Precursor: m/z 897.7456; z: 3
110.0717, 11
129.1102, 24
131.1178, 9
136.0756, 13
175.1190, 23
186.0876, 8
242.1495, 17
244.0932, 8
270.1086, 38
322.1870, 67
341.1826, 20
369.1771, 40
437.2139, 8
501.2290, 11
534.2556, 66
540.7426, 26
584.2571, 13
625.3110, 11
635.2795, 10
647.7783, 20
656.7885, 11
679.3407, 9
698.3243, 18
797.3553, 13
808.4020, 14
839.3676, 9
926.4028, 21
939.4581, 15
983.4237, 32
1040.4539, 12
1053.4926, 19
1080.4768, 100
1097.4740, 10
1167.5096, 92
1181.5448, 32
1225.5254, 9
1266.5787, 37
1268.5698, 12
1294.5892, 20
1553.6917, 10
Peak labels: 175.1190 y1; 322.1870 y2; 437.2139 y3; 679.3407 y5; 839.3676 y6; 1080.4768 y9; 540.7426 y9 2+; 1167.5096 y10; 584.2571 y10 2+; 1266.5787 y11; 625.3110 b6; 797.3553 b8; 926.4028 b9; 983.4237 b10; 1040.4539 b11; 1097.4740 b12; 1225.5254 b13; 656.7885 b14 2+; 647.7783 b14-H2O 2+; 186.0876 int(GQ); 244.0932 int(AGD); 341.1826 int(VSPG); 110.0717 imm(H)
Likeliest peptide: LMHTAAGDEGGGQSLVSPGSC[Carbamidomethyl]LEDFR - 0.99
Mods: carbamidomethylation on C21
Monoisotopic mass: 2690.2065 Da
Share of listed intensity explained: 61%
Cleavages seen: 16 of 25
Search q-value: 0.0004
Protein: Collagen alpha-2(IV) chain (COL4A2, P08572)
Precursor neutral mass: 2690.215 Da
Specificity: one end was not made by the enzyme
Order not shown by the fragments: L1-A6, G7-D8, P18-S20, L22-E23

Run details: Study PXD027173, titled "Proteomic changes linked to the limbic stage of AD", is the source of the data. The material is from Homo sapiens. Experimental condition: material: brain tissue, entorhinal cortex; clinical group: Alzheimer's disease (Braak stage III-IV); extract: NAS-d3 chemical acetylation, unenriched peptides (global proteome and acetylome). The protease here was trypsin. MS2 spectra: HCD, acquired on Q Exactive HF.